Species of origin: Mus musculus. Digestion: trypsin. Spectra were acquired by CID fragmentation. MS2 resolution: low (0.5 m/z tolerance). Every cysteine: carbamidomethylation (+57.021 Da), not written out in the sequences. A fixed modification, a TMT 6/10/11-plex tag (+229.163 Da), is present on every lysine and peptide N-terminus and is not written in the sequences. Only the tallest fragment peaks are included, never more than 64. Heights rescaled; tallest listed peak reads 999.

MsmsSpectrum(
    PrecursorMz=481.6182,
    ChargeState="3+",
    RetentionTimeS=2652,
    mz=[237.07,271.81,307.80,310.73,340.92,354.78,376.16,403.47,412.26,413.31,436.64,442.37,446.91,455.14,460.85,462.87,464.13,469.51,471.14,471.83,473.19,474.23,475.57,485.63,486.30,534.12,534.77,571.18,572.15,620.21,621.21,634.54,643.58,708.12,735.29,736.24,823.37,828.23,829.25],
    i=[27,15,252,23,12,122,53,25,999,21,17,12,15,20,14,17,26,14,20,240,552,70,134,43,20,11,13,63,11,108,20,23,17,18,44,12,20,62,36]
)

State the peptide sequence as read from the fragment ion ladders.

Precursor neutral mass is 1441.833 Da (m/z 481.6182, charge state 3+).

y ions, from the C-terminus, starting at water plus a proton (19.018):
y1 376.16: +357.14 = K(+229.16)
y2 473.19: +97.03 = P
y3 620.21: +147.02 = F
y4 735.29: +115.08 = D
MH+ - last y ion: 707.55 = an open gap

b ions, from the N-terminus, starting at a proton (1.007):
b? 571.18: +570.17 = an open gap
b? 823.37: +252.19 = a mass that would fit D + H
From the end of the b ladder to the whole peptide (MH+, less water): 601.46 = an open gap

From b 571.18, y 735.29 and the neutral mass: 137.38 = H

Together the steps give [gap 570.17]HDFPK, with each open stretch written as its mass.

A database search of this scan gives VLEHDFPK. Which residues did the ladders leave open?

The gap of 570.17 is (tmt)-VLE, calculated 570.358.
Peptide mass: 1441.833 Da (calculated).

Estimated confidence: 0.99
Assignments: 237.07 -> y2²⁺, 310.73 -> y3²⁺, 354.78 -> b4²⁺, 376.16 -> y1, 412.26 -> b5²⁺, 455.14 -> y2-H2O, 473.19 -> y2, 474.23 -> y2 isotope, 475.57 -> parent-H2O³⁺, 485.63 -> b6²⁺, 571.18 -> b3, 572.15 -> b3 isotope, 620.21 -> y3, 621.21 -> y3 isotope, 735.29 -> y4, 736.24 -> y4 isotope, 823.37 -> b5